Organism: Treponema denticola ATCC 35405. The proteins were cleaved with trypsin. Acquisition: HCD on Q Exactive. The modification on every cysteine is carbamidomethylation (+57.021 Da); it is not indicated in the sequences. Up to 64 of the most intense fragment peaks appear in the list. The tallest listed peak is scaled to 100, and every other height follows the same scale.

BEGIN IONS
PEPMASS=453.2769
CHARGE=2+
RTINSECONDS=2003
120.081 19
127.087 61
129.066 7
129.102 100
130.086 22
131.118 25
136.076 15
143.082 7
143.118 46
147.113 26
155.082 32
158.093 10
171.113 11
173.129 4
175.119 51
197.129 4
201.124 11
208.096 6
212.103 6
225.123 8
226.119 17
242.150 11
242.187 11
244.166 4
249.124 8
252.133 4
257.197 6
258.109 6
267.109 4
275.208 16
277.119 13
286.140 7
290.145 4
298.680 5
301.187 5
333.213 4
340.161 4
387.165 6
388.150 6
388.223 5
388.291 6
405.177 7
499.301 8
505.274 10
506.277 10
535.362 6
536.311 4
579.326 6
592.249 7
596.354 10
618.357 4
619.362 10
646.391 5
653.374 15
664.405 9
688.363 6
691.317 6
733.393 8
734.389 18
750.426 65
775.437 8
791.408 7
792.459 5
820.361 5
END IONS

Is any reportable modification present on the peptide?
No.

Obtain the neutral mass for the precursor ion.
Computed: 904.539 Da. Method: (m/z − 1.00728) × 2.

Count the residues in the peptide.
Peptide length = 7 residues.

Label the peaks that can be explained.
120.081 F immonium | 129.102 y1-H2O | 130.086 y1-NH3 | 147.113 y1 | 225.123 b2-NH3 | 242.150 b2 | 257.197 y2-H2O | 275.208 y2 | 388.223 y6-NH3++ | 388.291 y3 | 535.362 y4 | 646.391 y5-H2O | 664.405 y5 | 775.437 y6-NH3 | 792.459 y6

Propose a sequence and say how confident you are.
* LQEFLKK | confident, 99%

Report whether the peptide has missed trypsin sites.
1, namely after K6.